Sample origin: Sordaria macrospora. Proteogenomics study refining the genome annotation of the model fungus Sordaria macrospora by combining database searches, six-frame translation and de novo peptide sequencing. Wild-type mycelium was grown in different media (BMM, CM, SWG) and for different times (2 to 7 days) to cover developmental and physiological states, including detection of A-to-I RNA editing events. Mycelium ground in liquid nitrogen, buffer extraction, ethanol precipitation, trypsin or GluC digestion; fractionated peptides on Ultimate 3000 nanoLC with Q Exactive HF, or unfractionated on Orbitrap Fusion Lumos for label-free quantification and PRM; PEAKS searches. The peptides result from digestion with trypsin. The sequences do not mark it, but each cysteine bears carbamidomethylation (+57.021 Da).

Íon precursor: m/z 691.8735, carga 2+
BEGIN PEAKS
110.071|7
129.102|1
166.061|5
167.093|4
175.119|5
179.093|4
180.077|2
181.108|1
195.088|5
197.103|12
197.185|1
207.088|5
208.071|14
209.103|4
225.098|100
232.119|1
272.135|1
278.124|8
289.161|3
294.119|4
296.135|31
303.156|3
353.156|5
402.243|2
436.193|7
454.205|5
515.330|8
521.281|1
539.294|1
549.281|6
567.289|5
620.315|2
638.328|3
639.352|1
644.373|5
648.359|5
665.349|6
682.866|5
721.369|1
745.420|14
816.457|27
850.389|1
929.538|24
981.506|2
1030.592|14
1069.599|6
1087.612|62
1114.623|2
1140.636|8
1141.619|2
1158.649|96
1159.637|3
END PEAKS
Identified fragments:
mz,ion
175.12,y1 +R
289.16,y2 +N
402.24,y3 +I
515.33,y4 +L
644.37,y5 +E
745.42,y6 +T
816.46,y7 +A
929.54,y8 +L
1030.59,y9 +T
1087.61,y10 +G
1158.65,y11 +A
648.36,y12²⁺ +H
225.10,b2 +SH
296.14,b3 +A
353.16,b4 +G
454.21,b5 +T
567.29,b6 +L
638.33,b7 +A
981.51,b10 +TEL
272.14,y2-NH3
1069.60,y10-H2O
1140.64,y11-H2O
1141.62,y11-NH3
639.35,y12-H2O²⁺
207.09,b2-H2O
278.12,b3-H2O
436.19,b5-H2O
549.28,b6-H2O
620.32,b7-H2O
721.37,b8-H2O
197.10,a2
539.29,a6
682.87,parent-H2O²⁺
181.11,HA-CO internal
209.10,HA internal
110.07,imm. H
Match: SHAGTLATELINR
P(correct): 99%
Runners-up: none in contention
Chemical formula: C58H99N19O20
Monoisotopic mass: 1381.7314 Da
Precursor error: +0.8 ppm
Cleavages seen: 12 of 12
From protein: Importin N-terminal domain-containing protein (SMACR_02551, A0A8S8ZGY0)
Protein positions: 116-128
Organism: Sordaria macrospora
Precursor neutral mass: 1381.732 Da
Order not fixed by the main ion series: none